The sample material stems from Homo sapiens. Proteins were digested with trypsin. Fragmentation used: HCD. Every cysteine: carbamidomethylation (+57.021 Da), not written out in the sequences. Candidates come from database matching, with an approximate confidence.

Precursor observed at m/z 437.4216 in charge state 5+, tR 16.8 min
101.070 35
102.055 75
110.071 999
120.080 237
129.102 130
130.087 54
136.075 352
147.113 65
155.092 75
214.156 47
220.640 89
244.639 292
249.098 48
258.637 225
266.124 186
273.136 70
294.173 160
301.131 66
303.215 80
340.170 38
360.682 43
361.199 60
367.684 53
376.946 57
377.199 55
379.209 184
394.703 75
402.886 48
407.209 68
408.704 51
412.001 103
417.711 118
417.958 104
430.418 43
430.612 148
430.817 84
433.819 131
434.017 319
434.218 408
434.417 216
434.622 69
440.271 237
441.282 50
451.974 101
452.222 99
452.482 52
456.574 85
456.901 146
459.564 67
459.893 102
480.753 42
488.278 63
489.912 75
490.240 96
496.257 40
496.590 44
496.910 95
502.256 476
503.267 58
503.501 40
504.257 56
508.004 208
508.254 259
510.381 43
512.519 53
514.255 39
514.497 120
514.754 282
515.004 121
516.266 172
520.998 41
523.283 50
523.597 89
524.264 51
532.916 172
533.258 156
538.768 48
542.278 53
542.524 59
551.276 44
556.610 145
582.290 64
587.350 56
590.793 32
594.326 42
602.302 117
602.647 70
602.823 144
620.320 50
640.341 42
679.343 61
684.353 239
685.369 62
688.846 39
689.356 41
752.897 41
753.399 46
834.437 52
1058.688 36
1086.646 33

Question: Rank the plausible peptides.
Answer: HQIHYHYGRFQEFHRK (prob. 99%)

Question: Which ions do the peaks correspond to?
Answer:
110.071 immonium H
502.256 y11(3+)
434.218 prec-NH3(5+) 13C
136.075 immonium Y
434.017 prec-NH3(5+)
684.353 y10(2+)
120.080 immonium F
440.271 y3
258.637 b4(2+)
434.417 prec-NH3(5+) 13C2
266.124 b2
379.209 b3
532.916 b12(3+)
516.266 b4
294.173 y4(2+)
556.610 y12(3+)
602.823 y9(2+)
433.819 prec-H2O(5+)
129.102 y1-H2O
602.302 y13(3+)
490.240 b7(2+)
220.640 y3(2+)
456.574 y10(3+)
303.215 y2
102.055 immonium E
489.912 b11(3+)
273.136 HY-CO internal
434.622 prec-NH3(5+) 13C3
301.131 HY internal
147.113 y1
679.343 b5
361.199 b3-H2O
587.350 y4
130.087 y1-NH3
524.264 YGRF internal
408.704 b6(2+)
249.098 b2-NH3
551.276 IHYH internal
496.257 y7(2+)
514.255 HYGR internal
340.170 b5(2+)
101.070 immonium Q

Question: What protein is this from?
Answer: Interferon-induced protein with tetratricopeptide repeats 5 (IFIT5, Q13325), residues 376 to 391.

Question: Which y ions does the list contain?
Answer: y1, y2, y3, y4, y7, y9, y10, y11, y12 and y13.

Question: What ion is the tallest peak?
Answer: Peak m/z 110.071 -> immonium H: the immonium ion of histidine.

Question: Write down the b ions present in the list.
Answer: b2, b3, b4, b5, b6, b7, b11 and b12.